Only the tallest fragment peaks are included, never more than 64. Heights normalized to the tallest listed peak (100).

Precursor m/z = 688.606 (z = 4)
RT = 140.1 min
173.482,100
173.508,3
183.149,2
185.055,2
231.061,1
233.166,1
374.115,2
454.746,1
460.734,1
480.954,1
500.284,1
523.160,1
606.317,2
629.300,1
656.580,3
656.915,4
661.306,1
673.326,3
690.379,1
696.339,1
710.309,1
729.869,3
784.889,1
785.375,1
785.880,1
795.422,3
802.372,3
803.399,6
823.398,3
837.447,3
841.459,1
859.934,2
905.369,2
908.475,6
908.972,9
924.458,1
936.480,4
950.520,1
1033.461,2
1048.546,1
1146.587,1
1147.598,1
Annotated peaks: 500.284 -> y4, 661.306 -> y5 +C[+58.0055], 905.369 -> y7 +DE, 1033.461 -> y8 +K, 673.326 -> y11++ +AQL, 729.869 -> y12++ +L, 803.399 -> y13++ +F, 859.934 -> y14++ +L, 908.475 -> y15++ +P, 841.459 -> y21+++, 710.309 -> b6, 823.398 -> b7 +L, 936.480 -> b8 +L, 629.300 -> y10-NH3++, 908.972 -> y15++ M+1
Peptide candidates:
* DNTIEHLLPLFLAQLKDEC[+58.0055]PEVR	99%
Elemental formula: C122H195N31O39S
Intensity explained: 24%
Cleavages seen: 12 of 22
Residues the ladder does not order: D1-N2, T3-H6, A13-L15, D17-E18, P20-R23

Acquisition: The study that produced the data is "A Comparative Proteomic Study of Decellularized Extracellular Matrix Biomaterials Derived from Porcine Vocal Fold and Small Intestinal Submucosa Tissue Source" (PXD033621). Organism of origin: Sus scrofa. Conditions of this sample: material: vocal fold; treatment: native (not decellularized). Peptides were produced with trypsin as the protease. Source instrument: Orbitrap Fusion.